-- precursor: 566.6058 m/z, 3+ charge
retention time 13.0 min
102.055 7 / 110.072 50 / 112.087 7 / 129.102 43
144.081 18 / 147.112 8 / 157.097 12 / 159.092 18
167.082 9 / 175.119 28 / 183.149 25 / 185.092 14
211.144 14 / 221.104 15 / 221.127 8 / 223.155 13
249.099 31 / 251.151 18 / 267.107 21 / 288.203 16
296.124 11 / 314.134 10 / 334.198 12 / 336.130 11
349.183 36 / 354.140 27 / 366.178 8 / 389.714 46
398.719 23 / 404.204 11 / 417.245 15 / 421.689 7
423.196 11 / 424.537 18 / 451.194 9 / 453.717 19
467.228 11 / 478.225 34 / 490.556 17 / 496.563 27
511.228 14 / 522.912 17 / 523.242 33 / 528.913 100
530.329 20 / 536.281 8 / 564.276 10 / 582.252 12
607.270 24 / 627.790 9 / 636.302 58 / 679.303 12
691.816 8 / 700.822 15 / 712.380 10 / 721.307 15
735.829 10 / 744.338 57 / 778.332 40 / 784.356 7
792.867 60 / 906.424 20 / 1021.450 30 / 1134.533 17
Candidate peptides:
  LPSEHLDKGNEESSR (very high)
Molecular formula: C69H112N22O28
Bond coverage: 13 of 14
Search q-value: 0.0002
Source protein: Venom factor isoform X1 (LOC106592053, A0ABM3DZ83)
Measured neutral mass: 1696.796 Da
Residues the ladder does not order: none
Annotated peaks: 175.119 -> y1+, 349.183 -> y3+, 478.225 -> y4+, 607.270 -> y5+, 721.307 -> y6+, 778.332 -> y7+, 906.424 -> y8+, 453.717 -> y8++, 1021.450 -> y9+, 511.228 -> y9++, 1134.533 -> y10+, 636.302 -> y11++, 700.822 -> y12++, 744.338 -> y13++, 496.563 -> y13+++, 792.867 -> y14++, 528.913 -> y14+++, 211.144 -> b2+, 564.276 -> b5+, 627.790 -> y11-NH3++, 691.816 -> y12-H2O++, 735.829 -> y13-NH3++, 784.356 -> y14-NH3++, 183.149 -> a2+, 536.281 -> a5+, 157.097 -> internal-PS-CO, 167.082 -> internal-PS-H2O, 185.092 -> internal-PS, 223.155 -> internal-HL-CO, 249.099 -> internal-EH-H2O, 251.151 -> internal-HL, 267.107 -> internal-EH, 296.124 -> internal-PSE-H2O, 314.134 -> internal-PSE, 336.130 -> internal-SEH-H2O, 354.140 -> internal-SEH, 366.178 -> internal-HLD, 451.194 -> internal-PSEH, 679.303 -> internal-PSEHLD, 102.055 -> immonium E, 110.072 -> immonium H, 112.087 -> immonium R-NH3

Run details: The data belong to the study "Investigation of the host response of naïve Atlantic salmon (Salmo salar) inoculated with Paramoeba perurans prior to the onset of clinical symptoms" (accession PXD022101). The sample was sourced from Salmo salar. Conditions of this sample: material: blood serum. Enzyme: trypsin. Fragmentation by HCD; spectra measured on Q Exactive.